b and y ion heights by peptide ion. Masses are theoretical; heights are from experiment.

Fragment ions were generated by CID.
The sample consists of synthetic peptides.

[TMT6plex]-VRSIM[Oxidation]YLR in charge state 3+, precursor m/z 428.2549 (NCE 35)
175.119[46] = y1
226.137[2] = y3^2
243.174[48] = b2^2
286.690[27] = b3^2
288.203[15] = y2
299.655[6] = y4^2
329.239[100] = b1
343.232[8] = b4^2
356.197[3] = y5^2
399.713[4] = y6^2
416.749[32] = b5^2
451.266[57] = y3
477.763[7] = y7^2
485.340[3] = b2
498.281[74] = b6^2
554.823[85] = b7^2
572.372[2] = b3
598.302[56] = y4
685.456[1] = b4
711.386[8] = y5
798.418[5] = y6
832.491[1] = b5
995.555[3] = b6

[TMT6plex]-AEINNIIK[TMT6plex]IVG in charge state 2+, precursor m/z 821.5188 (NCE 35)
301.207[4] = b1
430.250[14] = b2
543.334[7] = b3
645.450[11] = y4
657.377[8] = b4
671.419[3] = y10^2
677.927[99] = b8^2
734.469[100] = b9^2
758.534[14] = y5
771.420[14] = b5
784.003[98] = b10^2
871.618[4] = y6
884.504[11] = b6
985.661[4] = y7
997.588[8] = b7
1099.704[9] = y8
1212.788[7] = y9
1341.830[3] = y10
1467.930[1] = b9

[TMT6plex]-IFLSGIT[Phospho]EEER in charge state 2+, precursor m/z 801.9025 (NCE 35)
304.162[52] = y2
343.254[67] = b1
372.134[4] = y5^2
428.676[4] = y6^2
433.204[41] = y3
457.187[21] = y7^2
490.323[45] = b2
557.245[14] = y9^2
562.247[100] = y4
603.407[61] = b3
630.779[7] = y10^2
690.439[45] = b4
743.261[38] = y5
747.460[65] = b5
856.345[2] = y6
860.544[35] = b6
913.366[21] = y7
1000.398[29] = y8
1041.558[17] = b7
1113.482[26] = y9
1170.601[11] = b8
1260.551[43] = y10
1299.644[26] = b9
1428.686[25] = b10

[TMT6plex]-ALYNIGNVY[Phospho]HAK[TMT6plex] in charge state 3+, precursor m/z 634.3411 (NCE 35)
292.690[34] = y3^2
301.207[8] = b1
376.276[77] = y1
414.291[84] = b2
447.313[98] = y2
463.739[34] = y5^2
520.760[32] = y6^2
549.271[52] = y7^2
577.355[22] = b3
584.372[100] = y3
605.813[36] = y8^2
662.834[4] = y9^2
691.398[80] = b4
727.855[51] = b10^2
744.366[7] = y10^2
763.374[35] = b11^2
800.908[6] = y11^2
804.482[50] = b5
827.401[64] = y4
861.503[36] = b6
926.470[8] = y5
975.546[50] = b7
1040.513[4] = y6
1074.615[30] = b8
1097.534[7] = y7
1317.644[17] = b9

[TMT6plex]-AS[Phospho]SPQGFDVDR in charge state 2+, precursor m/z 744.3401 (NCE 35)
290.146[5] = y2
301.207[12] = b1
389.214[49] = y3
467.225[2] = y8^2
468.206[20] = b2
504.241[12] = y4
555.238[11] = b3
651.310[100] = y5
652.290[8] = b4
708.331[22] = y6
780.349[10] = b5
836.390[8] = y7
837.371[5] = b6
933.442[61] = y8
984.439[10] = b7
1020.474[93] = y9
1099.466[34] = b8
1187.473[5] = y10
1198.534[6] = b9
1313.561[35] = b10

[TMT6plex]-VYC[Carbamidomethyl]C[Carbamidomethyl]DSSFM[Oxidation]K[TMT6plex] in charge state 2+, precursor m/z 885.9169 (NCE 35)
329.239[22] = b1
376.276[10] = y1
492.302[14] = b2
523.311[4] = y2
652.333[9] = b3
670.380[4] = y3
721.801[2] = y9^2
757.412[6] = y4
812.363[6] = b4
844.444[61] = y5
927.390[100] = b5
959.471[4] = y6
1014.422[7] = b6
1101.454[9] = b7
1119.501[6] = y7
1248.523[9] = b8
1279.532[10] = y8
1395.558[5] = b9
1442.595[20] = y9

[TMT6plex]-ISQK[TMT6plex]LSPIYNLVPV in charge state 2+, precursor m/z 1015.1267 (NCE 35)
663.431[1] = b8^2
744.963[2] = b9^2
801.985[8] = b10^2
858.527[38] = b11^2
908.061[100] = b12^2
1115.719[1] = b6

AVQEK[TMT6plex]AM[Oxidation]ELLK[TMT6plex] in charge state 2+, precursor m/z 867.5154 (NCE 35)
299.171[3] = b3
376.276[100] = y1
393.240[2] = b5^2
489.360[93] = y2
566.797[4] = b8^2
602.444[59] = y3
623.339[2] = b9^2
653.912[4] = y7^2
718.433[20] = y8^2
731.486[8] = y4
782.463[7] = y9^2
831.997[10] = y10^2
856.509[1] = b6
949.559[2] = y6
1003.544[1] = b7
1132.587[35] = b8
1245.671[56] = b9
1358.755[51] = b10
1435.859[6] = y8
1563.918[3] = y9

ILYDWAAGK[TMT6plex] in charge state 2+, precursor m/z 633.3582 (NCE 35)
227.175[9] = b2
288.189[2] = y4^2
376.276[47] = y1
381.229[2] = y5^2
390.239[4] = b3
433.297[100] = y2
438.742[6] = y6^2
504.334[99] = y3
505.266[40] = b4
520.274[40] = y7^2
575.371[68] = y4
576.816[96] = y8^2
691.345[30] = b5
761.451[26] = y5
762.382[53] = b6
833.419[54] = b7
876.478[22] = y6
890.441[17] = b8
1039.541[10] = y7

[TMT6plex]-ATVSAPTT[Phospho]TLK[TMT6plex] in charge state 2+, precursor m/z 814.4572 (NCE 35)
301.207[5] = b1
376.276[11] = y1
402.255[4] = b2
489.360[5] = y2
501.323[7] = b3
588.355[9] = b4
590.407[18] = y3
659.393[18] = b5
756.445[100] = b6
771.422[3] = y4
857.493[2] = b7
872.469[3] = y5
969.522[11] = y6
1040.559[4] = y7
1127.591[6] = y8
1226.660[2] = y9
1252.639[3] = b10
1327.707[2] = y10